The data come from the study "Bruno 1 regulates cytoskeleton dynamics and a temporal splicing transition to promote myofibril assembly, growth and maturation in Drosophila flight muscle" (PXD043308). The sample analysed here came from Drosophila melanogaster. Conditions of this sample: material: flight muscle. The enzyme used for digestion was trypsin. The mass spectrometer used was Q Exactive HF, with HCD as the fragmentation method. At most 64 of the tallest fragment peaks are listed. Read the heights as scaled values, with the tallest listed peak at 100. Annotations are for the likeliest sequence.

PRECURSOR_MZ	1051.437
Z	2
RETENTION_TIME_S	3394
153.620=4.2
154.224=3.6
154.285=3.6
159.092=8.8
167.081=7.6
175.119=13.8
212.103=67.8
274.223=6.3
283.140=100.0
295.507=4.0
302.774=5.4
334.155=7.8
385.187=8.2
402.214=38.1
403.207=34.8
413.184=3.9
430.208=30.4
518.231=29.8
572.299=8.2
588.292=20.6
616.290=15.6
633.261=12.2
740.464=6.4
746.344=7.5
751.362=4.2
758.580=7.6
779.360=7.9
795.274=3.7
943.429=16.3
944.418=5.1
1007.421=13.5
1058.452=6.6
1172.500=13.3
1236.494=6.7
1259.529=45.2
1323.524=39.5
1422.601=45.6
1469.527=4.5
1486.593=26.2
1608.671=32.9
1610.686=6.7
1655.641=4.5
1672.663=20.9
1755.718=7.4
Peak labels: y1 +R (175.12), y3 +NN (403.21), y4 +D (518.23), y5 +D (633.26), y6 +L (746.34), y8 +NM(ox) (1007.42), y10 +ND (1236.49), y11 +S (1323.52), y12 +Y (1486.59), y13 +W (1672.66), b2 +PN (212.10), b3 +A (283.14), b4 +F (430.21), b5 +W (616.29), b6 +Y (779.36), y8-CH4SO (943.43), y9-CH4SO (1058.45), y10-CH4SO (1172.50), y11-CH4SO (1259.53), y13-CH4SO (1608.67), y13-NH3 (1655.64), b4-NH3 (413.18), a4 (402.21), a5 (588.29), a6 (751.36), int. FW (334.16), imm(W) (159.09)
Leading candidate: PNAFWYSNDNM(ox)LDDNNR (prob. 99%)
PTMs: oxidation on M11
Chemical formula: C89H124N26O32S
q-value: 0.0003
Precursor neutral mass: 2100.859 Da